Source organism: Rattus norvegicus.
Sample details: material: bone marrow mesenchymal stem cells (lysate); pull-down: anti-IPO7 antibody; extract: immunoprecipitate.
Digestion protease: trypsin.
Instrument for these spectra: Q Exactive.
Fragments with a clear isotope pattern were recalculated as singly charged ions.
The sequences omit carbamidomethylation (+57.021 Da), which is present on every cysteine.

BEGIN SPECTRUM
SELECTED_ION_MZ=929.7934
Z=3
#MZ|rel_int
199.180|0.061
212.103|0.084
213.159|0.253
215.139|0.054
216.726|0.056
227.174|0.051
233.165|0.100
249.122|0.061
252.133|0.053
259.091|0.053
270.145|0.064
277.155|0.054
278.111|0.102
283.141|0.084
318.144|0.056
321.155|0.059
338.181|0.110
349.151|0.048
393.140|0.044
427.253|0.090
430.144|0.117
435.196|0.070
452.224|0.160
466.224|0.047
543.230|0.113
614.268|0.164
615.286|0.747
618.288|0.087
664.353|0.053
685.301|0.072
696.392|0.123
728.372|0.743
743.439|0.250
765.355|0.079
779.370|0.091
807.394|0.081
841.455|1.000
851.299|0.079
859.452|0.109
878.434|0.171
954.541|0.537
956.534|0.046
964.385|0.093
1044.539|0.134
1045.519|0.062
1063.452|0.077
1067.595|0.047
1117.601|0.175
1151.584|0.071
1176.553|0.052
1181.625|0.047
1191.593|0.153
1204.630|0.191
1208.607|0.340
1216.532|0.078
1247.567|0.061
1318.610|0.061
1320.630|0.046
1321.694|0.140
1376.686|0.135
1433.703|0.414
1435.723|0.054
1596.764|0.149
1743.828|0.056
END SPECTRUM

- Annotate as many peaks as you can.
  - 199.180: int(II-CO)
- 213.159: b2
- 227.174: int(II)
- 252.133: int(PAT-H2O)
- 270.145: int(PAT)
- 277.155: int(YI)
- 278.111: int(YN)
- 321.155: y2-NH3
- 338.181: y2
- 349.151: int(YGQ)
- 393.140: int(YGGD)
- 427.253: b4
- 435.196: y3-NH3
- 452.224: y3
- 615.286: y4
- 618.288: int(PATYGQ)
- 696.392: b7
- 728.372: y5
- 841.455: y6
- 859.452: b8
- 954.541: y7
- 1044.539: b10
- 1117.601: y8
- 1191.593: b11
- 1204.630: y9
- 1376.686: y11
- 1433.703: y12
- 1596.764: y13
- 1743.828: y14

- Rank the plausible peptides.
  VLVDPATYGQFYGGDSYIILYNYR
Probability: 99%
Other candidates: none found

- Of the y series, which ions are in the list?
  y2, y3, y4, y5, y6, y7, y8, y9, y11, y12, y13 and y14.

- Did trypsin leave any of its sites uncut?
  Zero missed sites.